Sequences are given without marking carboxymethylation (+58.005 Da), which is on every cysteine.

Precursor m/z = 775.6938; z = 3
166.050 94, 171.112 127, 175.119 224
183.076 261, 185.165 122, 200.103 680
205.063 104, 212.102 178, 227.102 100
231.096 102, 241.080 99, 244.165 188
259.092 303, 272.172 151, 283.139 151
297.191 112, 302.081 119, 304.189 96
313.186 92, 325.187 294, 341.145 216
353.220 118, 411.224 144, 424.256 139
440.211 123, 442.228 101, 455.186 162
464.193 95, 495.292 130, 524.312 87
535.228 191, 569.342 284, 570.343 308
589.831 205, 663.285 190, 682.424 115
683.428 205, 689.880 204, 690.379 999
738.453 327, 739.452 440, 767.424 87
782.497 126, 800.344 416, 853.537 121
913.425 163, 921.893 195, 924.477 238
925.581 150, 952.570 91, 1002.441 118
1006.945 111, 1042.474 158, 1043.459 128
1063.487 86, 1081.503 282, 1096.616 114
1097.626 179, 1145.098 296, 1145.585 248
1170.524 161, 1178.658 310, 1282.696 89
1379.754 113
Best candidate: AQLGIADENGWQEIHQACQR - near certain, 99%
Mods: only the fixed ones
Theoretical neutral mass: 2324.0604 Da
Explained peaks: 175.119 y1, 183.076 b2-NH3, 200.103 b2, 313.186 b3, 464.193 y3, 535.228 y4, 663.285 y5, 800.344 y6, 913.425 y7, 921.893 y15^2+, 1006.945 y17^2+, 1042.474 y8, 1063.487 y18^2+, 1170.524 y9

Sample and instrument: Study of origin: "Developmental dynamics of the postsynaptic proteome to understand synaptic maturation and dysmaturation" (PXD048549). Organisms in this study: Callithrix jacchus and Mus musculus. The study tracks how the protein composition of the postsynaptic density changes during brain development in mice (2 to 12 weeks) and common marmosets (0 to 24 months) using label-free proteomics of purified postsynaptic density fractions. This dataset holds a single marmoset brain run, so it supports no within-dataset comparison. Sample details: health: normal; time: adult; extract: postsynaptic density fraction. The protease here was trypsin. Mass spectrometer Q Exactive HF-X, fragmentation HCD.